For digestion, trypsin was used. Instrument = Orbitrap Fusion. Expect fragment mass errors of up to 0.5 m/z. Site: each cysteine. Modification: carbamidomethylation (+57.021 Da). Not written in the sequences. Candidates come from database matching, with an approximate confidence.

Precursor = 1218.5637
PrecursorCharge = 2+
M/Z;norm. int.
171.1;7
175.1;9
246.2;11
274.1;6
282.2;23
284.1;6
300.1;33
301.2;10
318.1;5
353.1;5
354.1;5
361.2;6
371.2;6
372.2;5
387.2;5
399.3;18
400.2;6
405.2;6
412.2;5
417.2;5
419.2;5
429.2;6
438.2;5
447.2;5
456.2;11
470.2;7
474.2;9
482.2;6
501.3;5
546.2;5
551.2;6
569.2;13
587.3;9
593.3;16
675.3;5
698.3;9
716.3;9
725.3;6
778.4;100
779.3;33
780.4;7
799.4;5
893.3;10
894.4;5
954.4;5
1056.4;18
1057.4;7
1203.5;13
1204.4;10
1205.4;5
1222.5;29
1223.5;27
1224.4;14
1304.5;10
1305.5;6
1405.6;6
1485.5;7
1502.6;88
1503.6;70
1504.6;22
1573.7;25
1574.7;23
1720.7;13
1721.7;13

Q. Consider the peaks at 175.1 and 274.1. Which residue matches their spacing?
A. The residue matching the gap of 99.0 is valine (V), residue mass 99.1.

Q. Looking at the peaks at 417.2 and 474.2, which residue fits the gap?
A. Between the peaks lies a gap of 57.0, matching glycine (G), for which the residue mass is 57.0.

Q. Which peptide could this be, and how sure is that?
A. DTTVGLEFAPTTFYDGQGMMVR, 99%

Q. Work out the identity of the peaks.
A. 778.4 y7, 1502.6 y13, 1503.6 y13 isotope, 779.3 y7 isotope, 300.1 b3-H2O, 1573.7 y14, 1574.7 y14 isotope, 1056.4 y9, 399.3 b4-H2O, 593.3 y5, 1721.7 y15 isotope, 1203.5 y10, 1720.7 y15, 569.2 b6-H2O, 456.2 b5-H2O, 893.3 y8, 1304.5 y11, 1204.4 y10 isotope, 175.1 y1, 716.3 b7, 698.3 b7-H2O, 587.3 b6, 474.2 b5, 1057.4 y9 isotope, 1485.5 y13-NH3, 1305.5 y11 isotope, 274.1 y2, 1405.6 y12, 405.2 y3, 318.1 b3, 417.2 b4, 894.4 y8 isotope, 387.2 y3-H2O

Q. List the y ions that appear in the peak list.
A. y1, y2, y3, y5, y7, y8, y9, y10, y11, y12, y13, y14 and y15.